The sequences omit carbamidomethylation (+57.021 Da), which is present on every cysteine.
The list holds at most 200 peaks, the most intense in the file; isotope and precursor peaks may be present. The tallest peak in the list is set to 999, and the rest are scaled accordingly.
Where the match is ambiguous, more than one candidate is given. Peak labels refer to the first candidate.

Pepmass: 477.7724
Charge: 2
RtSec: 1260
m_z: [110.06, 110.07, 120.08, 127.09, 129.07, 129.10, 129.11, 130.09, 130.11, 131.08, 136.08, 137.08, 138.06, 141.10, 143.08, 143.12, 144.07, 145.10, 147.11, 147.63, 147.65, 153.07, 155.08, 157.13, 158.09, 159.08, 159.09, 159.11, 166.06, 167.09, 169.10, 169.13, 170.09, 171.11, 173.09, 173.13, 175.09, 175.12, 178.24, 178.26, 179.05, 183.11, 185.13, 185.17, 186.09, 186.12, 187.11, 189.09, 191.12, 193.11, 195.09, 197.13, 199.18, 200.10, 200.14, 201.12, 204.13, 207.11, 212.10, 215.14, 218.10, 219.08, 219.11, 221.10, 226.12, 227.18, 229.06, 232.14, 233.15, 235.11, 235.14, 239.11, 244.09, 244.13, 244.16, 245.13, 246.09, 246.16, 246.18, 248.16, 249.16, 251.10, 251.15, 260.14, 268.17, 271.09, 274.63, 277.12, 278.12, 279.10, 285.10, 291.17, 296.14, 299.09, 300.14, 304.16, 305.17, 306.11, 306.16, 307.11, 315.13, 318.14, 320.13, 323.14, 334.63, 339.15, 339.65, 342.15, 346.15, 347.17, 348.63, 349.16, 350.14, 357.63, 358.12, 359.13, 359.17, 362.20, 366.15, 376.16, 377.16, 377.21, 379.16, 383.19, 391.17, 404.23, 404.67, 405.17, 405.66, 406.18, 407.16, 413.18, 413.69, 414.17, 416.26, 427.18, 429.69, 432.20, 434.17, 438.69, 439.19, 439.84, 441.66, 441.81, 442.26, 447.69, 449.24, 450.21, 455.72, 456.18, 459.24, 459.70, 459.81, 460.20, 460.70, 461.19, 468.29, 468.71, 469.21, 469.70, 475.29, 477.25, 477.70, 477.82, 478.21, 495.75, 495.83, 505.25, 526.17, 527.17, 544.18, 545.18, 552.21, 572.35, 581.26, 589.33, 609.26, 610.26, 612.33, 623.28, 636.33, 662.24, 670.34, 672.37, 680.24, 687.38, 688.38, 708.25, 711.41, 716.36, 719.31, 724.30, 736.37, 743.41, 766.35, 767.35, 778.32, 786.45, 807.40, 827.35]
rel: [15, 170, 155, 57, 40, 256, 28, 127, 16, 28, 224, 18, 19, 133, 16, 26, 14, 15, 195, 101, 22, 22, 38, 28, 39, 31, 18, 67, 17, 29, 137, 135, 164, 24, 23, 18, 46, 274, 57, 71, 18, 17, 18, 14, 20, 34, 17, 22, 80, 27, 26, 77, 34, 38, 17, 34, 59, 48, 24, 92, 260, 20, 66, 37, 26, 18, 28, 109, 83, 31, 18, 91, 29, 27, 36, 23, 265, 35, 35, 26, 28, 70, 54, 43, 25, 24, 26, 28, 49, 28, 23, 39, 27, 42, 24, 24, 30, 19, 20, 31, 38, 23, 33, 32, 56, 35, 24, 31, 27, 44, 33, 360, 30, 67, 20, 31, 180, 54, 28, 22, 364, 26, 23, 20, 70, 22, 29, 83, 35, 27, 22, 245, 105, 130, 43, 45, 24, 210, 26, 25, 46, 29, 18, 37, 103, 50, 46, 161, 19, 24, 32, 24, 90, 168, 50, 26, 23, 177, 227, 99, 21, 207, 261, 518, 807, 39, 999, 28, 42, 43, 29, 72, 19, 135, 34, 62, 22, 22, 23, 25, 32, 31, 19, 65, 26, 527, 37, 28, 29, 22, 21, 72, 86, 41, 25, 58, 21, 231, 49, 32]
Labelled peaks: Imm-R = 129.11; a2 = 141.10; y1-NH3 = 158.09; b2 = 169.10; y1 = 175.12; y2 = 246.16; b3 = 268.17; y4 = 416.26; y9++ = 442.26; y6 = 572.35; y7 = 687.38; y7 iso1 = 688.38; y8 = 786.45
Match: APVDGVVAAR (confident, 99%)
Modifications: none
Formula: C41H71N13O13
Error: +0.9 ppm
Matched intensity: 12%
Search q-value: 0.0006
Neutral mass: 953.530 Da

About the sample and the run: Taxon: Moorella thermoacetica ATCC 39073. Recorded for this sample: strain: ATCC 39073. Proteins were subjected to digestion with trypsin. For these measurements the instrument was Orbitrap Fusion Lumos and fragmentation was done by HCD.